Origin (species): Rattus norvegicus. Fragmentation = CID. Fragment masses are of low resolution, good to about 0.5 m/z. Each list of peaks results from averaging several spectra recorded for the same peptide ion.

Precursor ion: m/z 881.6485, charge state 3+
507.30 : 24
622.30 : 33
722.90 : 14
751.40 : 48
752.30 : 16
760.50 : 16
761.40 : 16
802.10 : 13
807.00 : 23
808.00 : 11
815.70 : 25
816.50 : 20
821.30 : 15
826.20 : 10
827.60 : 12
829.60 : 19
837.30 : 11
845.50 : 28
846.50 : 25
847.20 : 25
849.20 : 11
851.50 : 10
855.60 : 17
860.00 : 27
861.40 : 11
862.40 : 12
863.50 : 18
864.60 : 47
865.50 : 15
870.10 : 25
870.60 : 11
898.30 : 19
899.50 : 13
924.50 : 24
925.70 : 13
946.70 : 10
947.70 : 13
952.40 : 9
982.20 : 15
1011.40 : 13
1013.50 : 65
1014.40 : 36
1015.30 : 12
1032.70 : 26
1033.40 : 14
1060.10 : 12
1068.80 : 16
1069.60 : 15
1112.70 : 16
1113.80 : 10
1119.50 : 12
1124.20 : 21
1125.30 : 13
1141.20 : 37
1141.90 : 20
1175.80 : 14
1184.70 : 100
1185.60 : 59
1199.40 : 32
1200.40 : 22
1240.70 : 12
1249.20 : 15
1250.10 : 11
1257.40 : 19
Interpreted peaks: y4 = 507.30, y5 = 622.30, y6 = 751.40, y7 = 898.30, y8 = 1013.50, y11²⁺ = 760.50, y14²⁺ = 924.50, y15²⁺ = 982.20, y16²⁺ = 1032.70, y17²⁺ = 1112.70, y18²⁺ = 1141.20, y19²⁺ = 1184.70, b8 = 952.40, b12²⁺ = 722.90, b13²⁺ = 815.70, b16²⁺ = 1011.40, b17²⁺ = 1068.80, b18²⁺ = 1119.50, b20²⁺ = 1249.20, y9 or b19²⁺ = 1199.40, y6 M+1 = 752.30, y8 M+1 = 1014.40
Candidate: C(+57.02)DSGC(+57.02)TDRGDC(+57.02)C(+57.02)WDFEDTC(+57.02)VK
Certainty: firm
Chemical formula: C102H151N31O42S5
Monoisotopic mass: 2641.9236 Da
Explained intensity: 45%
From protein: Ectonucleotide pyrophosphatase/phosphodiesterase family member 3 (Enpp3, P97675)
Residues: 72-92
Taxon: Rattus norvegicus
Residues the ladder does not order: C1-D2, G9-D10, C19-V20